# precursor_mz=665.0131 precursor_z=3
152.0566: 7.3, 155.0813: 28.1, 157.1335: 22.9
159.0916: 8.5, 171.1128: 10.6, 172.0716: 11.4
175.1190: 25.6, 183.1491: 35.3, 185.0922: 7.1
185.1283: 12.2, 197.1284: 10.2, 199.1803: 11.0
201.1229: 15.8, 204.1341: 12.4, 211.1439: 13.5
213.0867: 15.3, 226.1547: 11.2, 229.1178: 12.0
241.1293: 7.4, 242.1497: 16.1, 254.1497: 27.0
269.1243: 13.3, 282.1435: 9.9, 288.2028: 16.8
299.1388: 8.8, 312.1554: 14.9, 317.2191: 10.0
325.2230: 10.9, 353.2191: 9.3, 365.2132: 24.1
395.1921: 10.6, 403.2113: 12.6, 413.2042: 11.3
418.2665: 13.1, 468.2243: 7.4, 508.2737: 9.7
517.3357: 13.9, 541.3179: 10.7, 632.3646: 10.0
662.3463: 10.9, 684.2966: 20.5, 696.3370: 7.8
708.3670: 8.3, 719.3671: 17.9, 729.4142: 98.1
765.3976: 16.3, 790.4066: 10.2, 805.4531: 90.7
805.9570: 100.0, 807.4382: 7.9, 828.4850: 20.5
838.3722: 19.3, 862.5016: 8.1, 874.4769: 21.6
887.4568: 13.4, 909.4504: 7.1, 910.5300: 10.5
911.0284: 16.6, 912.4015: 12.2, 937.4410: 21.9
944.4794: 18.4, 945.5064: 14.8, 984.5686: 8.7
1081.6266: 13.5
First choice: IDPPSWSEPGVVPDVTLGK
Match probability: 98%
PTMs: none | Elemental formula: C91H141N21O29 | Precursor error: -1.5 ppm | Share of listed intensity explained: 34% | Cleavages seen: 11 of 18 | Protein: CaiB/BaiF family protein (SPO0264, Q5LX44) | Protein's organism: Ruegeria pomeroyi | Order not shown by the fragments: I1-D2, P3-W6, S7-E8, G10-V11, G18-K19
Fragment ions:
m/z 159.0916: immonium W
m/z 201.1229: a2
m/z 204.1341: y2
m/z 229.1178: b2
m/z 254.1497: int. PGV
m/z 282.1435: int. PPS
m/z 312.1554: int. VPD
m/z 317.2191: y3
m/z 353.2191: int. PGVV
m/z 365.2132: y7^2
m/z 413.2042: int. PDVT
m/z 418.2665: y4
m/z 468.2243: int. PPSW
m/z 517.3357: y5
m/z 541.3179: y11^2
m/z 632.3646: y6
m/z 684.2966: int. PPSWSE
m/z 696.3370: b6
m/z 729.4142: y7
m/z 828.4850: y8
m/z 910.5300: y9-17
m/z 984.5686: y10
m/z 1081.6266: y11

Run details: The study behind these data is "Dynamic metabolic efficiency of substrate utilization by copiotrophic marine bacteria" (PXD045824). The study covers Alteromonas macleodii and Ruegeria pomeroyi DSS-3. Sample conditions: strain: DSS-3; material: cells; medium: glucose + acetate. The digestion used trypsin. Data acquired on Orbitrap Fusion.